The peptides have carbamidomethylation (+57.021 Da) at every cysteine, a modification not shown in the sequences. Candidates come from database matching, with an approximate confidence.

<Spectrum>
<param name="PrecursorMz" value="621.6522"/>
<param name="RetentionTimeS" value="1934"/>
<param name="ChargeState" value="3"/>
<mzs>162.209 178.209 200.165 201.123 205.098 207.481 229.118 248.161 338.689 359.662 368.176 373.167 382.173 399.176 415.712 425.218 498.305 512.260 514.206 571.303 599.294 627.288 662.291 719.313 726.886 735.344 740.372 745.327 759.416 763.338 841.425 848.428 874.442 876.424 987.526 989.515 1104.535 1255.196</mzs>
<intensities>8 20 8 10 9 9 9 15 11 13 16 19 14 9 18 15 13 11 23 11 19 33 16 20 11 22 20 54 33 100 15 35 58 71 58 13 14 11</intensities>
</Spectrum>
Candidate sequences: {"FDRDQTIIDFNHITK": "99%"}
Modified residues: none
Chemical formula: C83H127N23O26
Calculated mass: 1861.9323 Da
Error: +1.3 ppm
Share of listed intensity explained: 69%
Source protein: Candidate deacetylase Carbohydrate esterase family 14 (Fjoh_2961, A5FFN5)
Protein positions: 593-607
Stretches of unproven order: F1-Q5, F10-N11, H12-I13, T14-K15
Fragment matches: 763.338 is b6, 876.424 is b7, 874.442 is y7, 987.526 is y8, 745.327 is b6-18, 848.428 is a7, 759.416 is y6, 514.206 is int(DFNH), 735.344 is a6, 373.167 is b6-18(2+), 662.291 is b5, 248.161 is y2, 1104.535 is b9, 382.173 is b6(2+), 498.305 is y4, 989.515 is b8, 512.260 is int(FNHI), 201.123 is int(ID-28), 399.176 is int(FNH), 229.118 is int(ID)

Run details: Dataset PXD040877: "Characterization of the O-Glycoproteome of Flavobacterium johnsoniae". Organism(s): Flavobacterium johnsoniae UW101. Recorded for this sample: strain: UW101; extract: SDS-PAGE gel bands, trypsin digest. Proteolytic enzyme: trypsin. For these measurements the instrument was Orbitrap Fusion Lumos.